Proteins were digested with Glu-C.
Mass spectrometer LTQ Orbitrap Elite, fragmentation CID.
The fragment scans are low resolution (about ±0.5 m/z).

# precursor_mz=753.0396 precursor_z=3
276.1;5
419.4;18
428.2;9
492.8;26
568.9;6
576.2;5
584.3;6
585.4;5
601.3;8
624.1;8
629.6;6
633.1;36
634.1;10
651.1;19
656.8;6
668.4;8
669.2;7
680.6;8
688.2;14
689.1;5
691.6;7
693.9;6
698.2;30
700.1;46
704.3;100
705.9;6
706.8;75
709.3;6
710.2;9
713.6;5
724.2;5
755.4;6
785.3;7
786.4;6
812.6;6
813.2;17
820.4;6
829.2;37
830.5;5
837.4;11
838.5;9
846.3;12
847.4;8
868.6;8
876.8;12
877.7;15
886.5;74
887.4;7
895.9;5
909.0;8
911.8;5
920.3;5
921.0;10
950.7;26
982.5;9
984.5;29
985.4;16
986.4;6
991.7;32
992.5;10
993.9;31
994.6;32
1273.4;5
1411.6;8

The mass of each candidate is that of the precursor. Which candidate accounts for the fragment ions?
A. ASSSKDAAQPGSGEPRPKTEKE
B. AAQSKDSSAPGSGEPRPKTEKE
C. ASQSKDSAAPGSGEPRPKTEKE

Answer: B, AAQSKDSSAPGSGEPRPKTEKE.

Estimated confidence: very strong, 99%
Identified fragments: [(276.1, "y2 +KE"), (984.5, "y8"), (492.8, "y8++"), (1411.6, "y13"), (706.8, "y13++"), (785.3, "y15++ +SA"), (829.2, "y16++ +S"), (886.5, "y17++ +D"), (950.7, "y18++ +K"), (993.9, "y19++ +S"), (601.3, "b6"), (688.2, "b7 +S"), (846.3, "b9 +SA"), (1273.4, "b14"), (812.6, "b17++ +PRP"), (876.8, "b18++ +K"), (991.7, "b20++ +TE"), (704.3, "b21+++ +K"), (877.7, "y17-H2O++ or y17-NH3++"), (982.5, "b20-H2O++ or b11-H2O"), (689.1, "b7 M+1"), (847.4, "b9 M+1"), (985.4, "y8 M+1")]